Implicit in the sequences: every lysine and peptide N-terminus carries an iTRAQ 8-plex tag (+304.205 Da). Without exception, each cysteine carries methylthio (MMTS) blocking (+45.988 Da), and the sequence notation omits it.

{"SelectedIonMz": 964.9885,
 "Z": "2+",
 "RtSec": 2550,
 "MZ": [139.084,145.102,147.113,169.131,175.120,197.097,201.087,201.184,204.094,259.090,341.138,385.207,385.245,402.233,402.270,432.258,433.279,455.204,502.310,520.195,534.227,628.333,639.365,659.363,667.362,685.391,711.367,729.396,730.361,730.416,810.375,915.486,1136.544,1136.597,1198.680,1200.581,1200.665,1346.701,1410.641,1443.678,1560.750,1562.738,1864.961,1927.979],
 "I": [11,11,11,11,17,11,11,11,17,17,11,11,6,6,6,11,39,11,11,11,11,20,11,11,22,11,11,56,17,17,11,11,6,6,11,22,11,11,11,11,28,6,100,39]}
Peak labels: 175.120 = y1; 628.333 = y5; 729.396 = y6; 433.279 = b1; 667.362 = b3; 1200.581 = b8; 711.367 = y6-H2O; 1136.597 = b8-CH4SO; 639.365 = a3
Potential peptides:
- QSFTM[Oxidation]VADTPENLR [0.90]
Elemental formula: C75[13C]7H133N22[15N]O28S | Calculated mass: 1927.9616 Da | Error: +0.4 ppm | Matched intensity: 28% | Bonds covered: 5 of 13 | Measured neutral mass: 1927.962 Da

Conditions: The biological material was derived from Homo sapiens. Conditions of this sample: strain: Calu-3; material: cells. The digest was prepared with trypsin. The peptides were measured on TripleTOF 5600.